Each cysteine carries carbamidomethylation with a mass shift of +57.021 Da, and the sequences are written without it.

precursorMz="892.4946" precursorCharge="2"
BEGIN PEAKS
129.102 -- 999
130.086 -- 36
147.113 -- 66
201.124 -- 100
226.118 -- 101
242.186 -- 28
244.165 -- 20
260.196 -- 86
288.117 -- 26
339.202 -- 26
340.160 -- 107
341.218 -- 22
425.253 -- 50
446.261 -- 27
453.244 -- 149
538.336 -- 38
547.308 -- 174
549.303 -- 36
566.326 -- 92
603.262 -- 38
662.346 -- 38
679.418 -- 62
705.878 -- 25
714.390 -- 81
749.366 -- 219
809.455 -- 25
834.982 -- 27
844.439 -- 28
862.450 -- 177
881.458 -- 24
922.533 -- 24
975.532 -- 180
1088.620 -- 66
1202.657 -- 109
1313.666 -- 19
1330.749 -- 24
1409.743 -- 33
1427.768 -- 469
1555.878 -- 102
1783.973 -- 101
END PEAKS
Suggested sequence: DLKPQNLLISDTGELK 99%
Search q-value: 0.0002
Order not shown by the fragments: P4-Q5, S10-D11, G13-E14
Fragment annotation: 147.113 (y1), 260.196 (y2), 446.261 (y4), 547.308 (y5), 749.366 (y7), 862.450 (y8), 975.532 (y9), 1088.620 (y10), 1202.657 (y11), 1427.768 (y13), 714.390 (y13²⁺), 1555.878 (y14), 834.982 (y15²⁺), 809.455 (b7), 922.533 (b8), 129.102 (y1-H2O), 130.086 (y1-NH3), 242.186 (y2-H2O), 844.439 (y8-H2O), 1409.743 (y13-H2O), 705.878 (y13-NH3²⁺), 339.202 (b3-H2O), 201.124 (a2), 1783.973 (parent), 226.118 (internal PQ), 288.117 (internal TGE), 340.160 (internal PQN), 341.218 (internal NLL), 453.244 (internal PQNL), 566.326 (internal PQNLL), 679.418 (internal PQNLLI)

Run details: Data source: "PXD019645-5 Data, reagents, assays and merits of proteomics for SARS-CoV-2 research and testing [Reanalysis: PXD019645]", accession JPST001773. Digestion of the proteins employed trypsin. The measurements were made on Orbitrap Fusion Lumos.